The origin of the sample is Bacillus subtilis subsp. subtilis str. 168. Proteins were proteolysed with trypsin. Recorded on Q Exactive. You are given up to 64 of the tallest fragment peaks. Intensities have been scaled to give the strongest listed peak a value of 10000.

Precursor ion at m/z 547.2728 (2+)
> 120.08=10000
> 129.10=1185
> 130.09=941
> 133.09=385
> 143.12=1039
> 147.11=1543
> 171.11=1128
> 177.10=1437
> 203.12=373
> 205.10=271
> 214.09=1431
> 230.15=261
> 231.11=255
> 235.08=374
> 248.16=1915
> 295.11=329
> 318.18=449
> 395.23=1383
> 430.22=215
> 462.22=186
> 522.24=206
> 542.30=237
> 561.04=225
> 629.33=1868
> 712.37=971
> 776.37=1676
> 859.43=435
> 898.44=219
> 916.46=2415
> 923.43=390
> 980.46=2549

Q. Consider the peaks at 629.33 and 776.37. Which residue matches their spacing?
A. A difference of 147.04 is observed; it matches methionine (M) with oxidation, residue mass 147.04.

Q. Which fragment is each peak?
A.
ion	m/z
y1	147.11
y2	248.16
y3	395.23
y4	542.30
y5	629.33
y6	776.37
y7	923.43
y7²⁺	462.22
y8	980.46
b2	171.11
b3	318.18
y1-H2O	129.10
y1-NH3	130.09
y2-H2O	230.15
y6-CH4SO	712.37
y7-CH4SO	859.43
y7-CH4SO²⁺	430.22
y8-CH4SO	916.46
a2	143.12
internal GF-CO	177.10
internal GF	205.10
internal M[Oxidation]S	235.08
internal FM[Oxidation]	295.11
F immonium	120.08

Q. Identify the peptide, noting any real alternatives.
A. LGFM[Oxidation]SFFTK
Assignment confidence: near certain

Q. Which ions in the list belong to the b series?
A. b2 and b3.

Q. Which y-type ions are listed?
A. y1, y2, y3, y4, y5, y6, y7 and y8.